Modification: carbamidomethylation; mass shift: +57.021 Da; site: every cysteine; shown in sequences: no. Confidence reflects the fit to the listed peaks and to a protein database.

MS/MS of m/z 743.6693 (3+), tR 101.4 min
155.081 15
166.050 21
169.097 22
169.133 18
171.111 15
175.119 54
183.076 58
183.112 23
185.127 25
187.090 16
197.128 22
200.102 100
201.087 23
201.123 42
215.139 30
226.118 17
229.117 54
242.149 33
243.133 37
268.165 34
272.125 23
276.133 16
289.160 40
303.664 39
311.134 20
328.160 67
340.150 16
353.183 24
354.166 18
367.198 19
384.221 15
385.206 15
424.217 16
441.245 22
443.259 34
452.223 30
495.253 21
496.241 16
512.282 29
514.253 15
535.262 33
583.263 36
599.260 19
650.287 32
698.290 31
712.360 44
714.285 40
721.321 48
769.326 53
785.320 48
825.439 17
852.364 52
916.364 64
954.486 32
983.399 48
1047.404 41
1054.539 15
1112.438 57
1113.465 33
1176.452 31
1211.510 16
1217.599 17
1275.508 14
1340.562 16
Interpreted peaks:
175.119 → y1
183.076 → b2-NH3
185.127 → internal LA
200.102 → b2
201.087 → internal AE
201.123 → internal EV-CO
215.139 → internal EL-CO
229.117 → internal EV
242.149 → internal QL
243.133 → internal EL
272.125 → internal AAE
289.160 → y2
311.134 → b3-NH3
328.160 → b3
384.221 → internal QLAA
385.206 → internal LAAE
424.217 → b4-NH3
441.245 → b4
452.223 → y3
495.253 → b5-NH3
512.282 → b5
535.262 → y4-CH4SO
599.260 → y4
650.287 → y5-CH4SO
712.360 → b7
714.285 → y5
721.321 → y6-CH4SO
785.320 → y6
825.439 → b8
852.364 → y7-CH4SO
916.364 → y7
954.486 → b9
983.399 → y8-CH4SO
1047.404 → y8
1176.452 → y9
1211.510 → y10-CH4SO
1275.508 → y10
1340.562 → y11-CH4SO
Assignment: AQQLAAELEVEMMADM(+15.99)YNR
Confidence in the match: tentative, 55%
Competing matches: AQQLAAELEVEMM(+15.99)ADMYNR [tentative, 40%]
Species: Homo sapiens
Precursor neutral mass: 2227.986 Da

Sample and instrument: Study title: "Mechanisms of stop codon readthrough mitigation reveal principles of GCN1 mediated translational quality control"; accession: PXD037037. Species listed for the study: Caenorhabditis elegans and Homo sapiens. Digested with trypsin. Note that the data were acquired on Q Exactive HF with HCD fragmentation.